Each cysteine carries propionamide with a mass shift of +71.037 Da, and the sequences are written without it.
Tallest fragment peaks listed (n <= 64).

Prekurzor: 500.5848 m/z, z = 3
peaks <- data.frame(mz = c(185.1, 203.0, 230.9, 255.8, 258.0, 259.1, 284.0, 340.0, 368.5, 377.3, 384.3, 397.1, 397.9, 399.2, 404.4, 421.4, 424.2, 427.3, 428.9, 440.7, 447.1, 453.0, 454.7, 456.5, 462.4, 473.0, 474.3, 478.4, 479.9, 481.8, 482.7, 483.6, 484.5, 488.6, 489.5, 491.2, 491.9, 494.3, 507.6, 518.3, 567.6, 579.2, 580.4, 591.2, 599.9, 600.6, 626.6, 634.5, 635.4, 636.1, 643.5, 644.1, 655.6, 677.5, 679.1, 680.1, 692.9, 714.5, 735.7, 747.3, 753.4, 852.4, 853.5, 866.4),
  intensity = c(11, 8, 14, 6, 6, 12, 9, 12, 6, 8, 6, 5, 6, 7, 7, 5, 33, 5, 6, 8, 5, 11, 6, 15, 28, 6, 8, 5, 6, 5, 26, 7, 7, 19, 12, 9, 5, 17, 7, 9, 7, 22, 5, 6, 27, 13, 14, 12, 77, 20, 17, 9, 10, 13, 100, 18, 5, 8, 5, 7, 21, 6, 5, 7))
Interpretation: DDAGKFIGEYKEK (high)
Calculated monoisotopic mass: 1498.7304 Da
Precursor mass error: +1.5 ppm
Bonds covered: 7 of 12
Residues the ladder does not order: G4-F6, G8-Y10, K11-E12
Marked peaks: 203.0 -> a2 or y3++ | 259.1 -> y2-NH3 | 377.3 -> y6++ | 404.4 -> y3 | 424.2 -> y11+++ | 462.4 -> y12+++ | 599.9 -> y10++ | 626.6 -> y11-H2O++ | 634.5 -> b6 | 635.4 -> y11++ | 677.5 -> b12++ | 692.9 -> y12++ | 747.3 -> b7 | 753.4 -> y6 | 866.4 -> y7

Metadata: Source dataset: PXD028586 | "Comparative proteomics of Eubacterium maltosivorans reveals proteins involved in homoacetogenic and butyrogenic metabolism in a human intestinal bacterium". Organism(s): Eubacterium maltosivorans. Recorded for this sample: material: cells; time: late exponential phase. Protein digestion was performed with trypsin. How were the spectra acquired? On LTQ Orbitrap, using CID. Fragment masses are of low resolution, good to about 0.5 m/z.